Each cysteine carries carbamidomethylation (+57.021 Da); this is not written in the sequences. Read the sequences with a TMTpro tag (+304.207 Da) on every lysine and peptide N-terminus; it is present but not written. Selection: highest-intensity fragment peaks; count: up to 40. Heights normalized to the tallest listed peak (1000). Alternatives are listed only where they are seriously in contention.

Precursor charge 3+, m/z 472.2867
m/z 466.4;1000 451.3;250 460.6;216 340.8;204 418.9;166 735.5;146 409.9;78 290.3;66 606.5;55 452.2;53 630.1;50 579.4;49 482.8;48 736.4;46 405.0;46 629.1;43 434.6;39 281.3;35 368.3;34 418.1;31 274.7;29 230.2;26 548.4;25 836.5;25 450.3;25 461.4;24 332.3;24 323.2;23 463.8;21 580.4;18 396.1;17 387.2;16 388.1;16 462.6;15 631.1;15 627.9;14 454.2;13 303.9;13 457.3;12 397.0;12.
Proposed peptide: TSLETQK (fairly high)
Theoretical neutral mass: 1413.8324 Da
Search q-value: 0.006
Observed mass: 1413.838 Da
Explained peaks:
* 290.3 = y2²⁺
* 340.8 = y3²⁺
* 368.3 = b4²⁺
* 409.9 = b5-H2O²⁺
* 418.9 = b5²⁺
* 451.3 = y1
* 452.2 = y1+i
* 466.4 = parent-H2O³⁺
* 482.8 = b6²⁺
* 579.4 = y2
* 580.4 = y2+i
* 606.5 = b3
* 735.5 = b4
* 736.4 = b4+i
* 836.5 = b5

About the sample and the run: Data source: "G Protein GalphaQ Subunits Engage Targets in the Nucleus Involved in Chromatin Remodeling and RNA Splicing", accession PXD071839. Source organism: Homo sapiens. Recorded for this sample: strain: HEK293A; material: cells; extract: streptavidin pulldown of biotinylated proteins; multiplexed conditions: Galphaq(Q209L)-TurboID, Galphaq(wild type)-TurboID, TurboID-CaaX control. The digestion used trypsin. Precursors were fragmented using CID; instrument: Orbitrap Fusion. MS2 resolution: low (0.5 m/z tolerance).